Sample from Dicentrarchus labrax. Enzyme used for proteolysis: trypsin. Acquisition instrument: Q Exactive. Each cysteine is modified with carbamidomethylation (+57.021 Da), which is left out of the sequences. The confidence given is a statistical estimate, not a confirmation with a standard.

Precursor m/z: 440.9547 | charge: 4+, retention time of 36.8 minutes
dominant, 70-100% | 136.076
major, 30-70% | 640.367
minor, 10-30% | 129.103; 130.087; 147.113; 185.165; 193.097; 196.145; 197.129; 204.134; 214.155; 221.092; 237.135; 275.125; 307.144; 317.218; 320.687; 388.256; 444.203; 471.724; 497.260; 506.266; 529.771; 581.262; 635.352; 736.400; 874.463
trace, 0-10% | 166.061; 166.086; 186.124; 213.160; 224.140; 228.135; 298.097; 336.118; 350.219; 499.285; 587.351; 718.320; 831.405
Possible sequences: {"YGYDGFVQLHHHCK": 0.99}
Theoretical neutral mass: 1759.7889 Da
Error: +0.4 ppm
Matched intensity: 50%
Backbone bonds with an ion: 8 of 13
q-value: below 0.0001
Residues whose order the peaks leave open: Y1-G2, Y3-F6, V7-Q8
Fragment matches: y1-H2O = 129.10 | y1-NH3 = 130.09 | imm(Y) = 136.08 | y1 = 147.11 | a2 = 193.10 | b2 = 221.09 | int. VQ = 228.14 | int. HH = 275.13 | int. HC = 298.10 | y2 = 307.14 | int. GYD = 336.12 | y3 = 444.20 | y7-NH3²⁺ = 471.72 | y8²⁺ = 529.77 | y4 = 581.26 | y5 = 718.32 | y6 = 831.41